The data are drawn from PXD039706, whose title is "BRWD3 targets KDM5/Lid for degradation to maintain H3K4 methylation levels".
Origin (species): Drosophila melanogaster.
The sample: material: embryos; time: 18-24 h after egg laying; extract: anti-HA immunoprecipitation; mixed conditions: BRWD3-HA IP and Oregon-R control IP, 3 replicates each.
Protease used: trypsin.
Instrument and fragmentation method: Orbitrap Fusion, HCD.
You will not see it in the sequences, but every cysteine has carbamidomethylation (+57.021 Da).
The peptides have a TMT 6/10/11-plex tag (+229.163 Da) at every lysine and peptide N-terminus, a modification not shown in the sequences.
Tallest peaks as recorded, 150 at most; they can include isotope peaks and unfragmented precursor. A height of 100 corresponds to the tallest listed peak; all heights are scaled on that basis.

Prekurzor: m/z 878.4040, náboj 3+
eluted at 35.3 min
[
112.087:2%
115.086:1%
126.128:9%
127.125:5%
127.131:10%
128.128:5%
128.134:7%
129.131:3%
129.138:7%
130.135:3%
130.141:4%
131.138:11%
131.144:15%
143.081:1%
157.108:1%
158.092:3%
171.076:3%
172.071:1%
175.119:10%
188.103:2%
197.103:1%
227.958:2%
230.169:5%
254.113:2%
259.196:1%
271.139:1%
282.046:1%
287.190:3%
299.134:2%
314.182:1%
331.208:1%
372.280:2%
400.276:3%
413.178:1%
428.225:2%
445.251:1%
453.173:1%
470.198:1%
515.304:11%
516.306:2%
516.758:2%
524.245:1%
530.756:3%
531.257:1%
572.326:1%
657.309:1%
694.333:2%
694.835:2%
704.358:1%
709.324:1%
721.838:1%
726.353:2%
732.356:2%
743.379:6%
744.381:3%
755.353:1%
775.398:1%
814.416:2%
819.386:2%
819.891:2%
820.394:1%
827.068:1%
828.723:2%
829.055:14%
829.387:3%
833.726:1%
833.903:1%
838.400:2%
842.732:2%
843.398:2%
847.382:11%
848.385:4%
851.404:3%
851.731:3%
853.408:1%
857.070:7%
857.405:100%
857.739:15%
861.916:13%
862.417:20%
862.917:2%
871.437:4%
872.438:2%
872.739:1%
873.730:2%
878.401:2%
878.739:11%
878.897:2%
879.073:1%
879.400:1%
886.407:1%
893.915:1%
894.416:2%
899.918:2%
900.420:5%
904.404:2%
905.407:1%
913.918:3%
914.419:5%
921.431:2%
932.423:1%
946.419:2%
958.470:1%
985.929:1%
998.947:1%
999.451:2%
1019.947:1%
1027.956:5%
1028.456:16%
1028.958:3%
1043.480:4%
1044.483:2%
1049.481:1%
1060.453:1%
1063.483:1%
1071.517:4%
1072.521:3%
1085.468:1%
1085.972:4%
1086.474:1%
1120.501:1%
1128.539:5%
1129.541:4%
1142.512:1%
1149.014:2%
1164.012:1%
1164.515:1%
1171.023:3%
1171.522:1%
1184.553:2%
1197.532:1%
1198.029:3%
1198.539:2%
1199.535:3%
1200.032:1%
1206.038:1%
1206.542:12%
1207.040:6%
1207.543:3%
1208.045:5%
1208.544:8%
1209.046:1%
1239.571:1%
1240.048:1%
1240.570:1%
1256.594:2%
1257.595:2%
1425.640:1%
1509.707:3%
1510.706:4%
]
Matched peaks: y_1+ +R = 175.119; y_3+ +GV = 331.208; y_4+ +N = 445.251; y_7+ +P(+15.99)GQ = 743.379; y_8+ +A = 814.416; y_9+ +G = 871.437; y_10+ +S = 958.470; y_11+ +P(+15.99) = 1071.517; y_12+ +G = 1128.539; y_13+ +Q = 1256.594; y_18++ = 893.915; b_1+ +G = 287.190; b_2+ +I = 400.276; b_3+ +D = 515.304; b_4+ +G = 572.326; b_5+ +C = 732.356; b_6+ +D = 847.382; b_7+ +G = 904.404; b_8++ +R = 530.756; y_1-H2O+ = 157.108; y_1-NH3+ = 158.092; y_3-NH3+ = 314.182; y_4-NH3+ = 428.225; y_7-NH3+ = 726.353; y_13-NH3+ = 1239.571; y_16-CH4SO+ = 1509.707; y_18-CH4SO++ = 861.916; b_8-NH3+ = 1043.480; b_20-H2O++ = 1085.972; a_1+ = 259.196; a_2+ = 372.280; a_5+ = 704.358; a_6+ = 819.386; p-CH4SO+++ = 857.070; p+++ = 878.401; int NGV = 271.139; int QGP(+15.99) = 299.134; int P(+15.99)GQN = 413.178; int P(+15.99)GQNG = 470.198; imm R-NH3 = 112.087; cleaved tag = 230.169; reporter ion = 126.128; reporter ion = 127.125; reporter ion = 127.131; reporter ion = 128.128; reporter ion = 128.134; reporter ion = 129.131; reporter ion = 129.138; reporter ion = 130.135; reporter ion = 130.141; reporter ion = 131.138; reporter ion = 131.144; b_3+ M+1 = 516.306; b_8++ M+1 = 531.257; y_7+ M+1 = 744.381; a_6+ M+1 = 820.394; b_6+ M+1 = 848.385; y_18-CH4SO++ M+1 = 862.417; y_18-CH4SO++ M+2 = 862.917; y_9+ M+1 = 872.438; b_7+ M+1 = 905.407; b_8-NH3+ M+1 = 1044.483; y_11+ M+1 = 1072.521; b_20-H2O++ M+1 = 1086.474; y_12+ M+1 = 1129.541; y_13-NH3+ M+1 = 1240.570; y_13+ M+1 = 1257.595; y_16-CH4SO+ M+1 = 1510.706
Best match: GIDGCDGRP(+15.99)GM(+15.99)QGP(+15.99)SGAP(+15.99)GQNGVR
Probability correct: 75%
Other contenders: other (25%)